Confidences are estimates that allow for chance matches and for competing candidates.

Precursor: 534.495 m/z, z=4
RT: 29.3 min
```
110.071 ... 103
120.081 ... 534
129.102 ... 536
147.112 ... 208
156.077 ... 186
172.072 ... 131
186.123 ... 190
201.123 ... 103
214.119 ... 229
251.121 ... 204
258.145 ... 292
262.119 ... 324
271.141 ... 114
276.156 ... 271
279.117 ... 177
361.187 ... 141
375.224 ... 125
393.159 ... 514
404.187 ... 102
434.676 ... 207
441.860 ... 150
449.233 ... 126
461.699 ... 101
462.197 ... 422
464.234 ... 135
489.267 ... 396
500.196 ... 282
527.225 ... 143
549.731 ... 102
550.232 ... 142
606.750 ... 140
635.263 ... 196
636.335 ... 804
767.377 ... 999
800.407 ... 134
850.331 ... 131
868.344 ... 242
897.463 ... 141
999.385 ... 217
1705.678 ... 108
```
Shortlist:
  DDKHEQDMVNGVMFNVEK, probability 99%
Chemical formula: C89H139N25O32S2 | Calculated monoisotopic mass: 2133.9459 Da | Matched intensity: 80% | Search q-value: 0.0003 | Measured neutral mass: 2133.951 Da | Order taken from the database: D1-D7
Annotation:
m/z 110.071: immonium H
m/z 120.081: immonium F
m/z 129.102: y1-18
m/z 147.112: y1
m/z 172.072: internal NG
m/z 186.123: internal VN-28
m/z 214.119: internal VN
m/z 251.121: internal MF-28
m/z 258.145: y2-18
m/z 262.119: internal FN
m/z 271.141: internal VNG
m/z 276.156: y2
m/z 279.117: internal MF
m/z 361.187: internal FNV
m/z 375.224: y3
m/z 393.159: internal MFN
m/z 434.676: b7^2
m/z 489.267: y4
m/z 500.196: b8^2
m/z 549.731: b9^2
m/z 606.750: b10^2
m/z 635.263: b11^2
m/z 636.335: y5
m/z 767.377: y6
m/z 850.331: b7-18
m/z 868.344: b7
m/z 999.385: b8

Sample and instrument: Peptides were produced with trypsin as the protease. Which instrument? Q Exactive.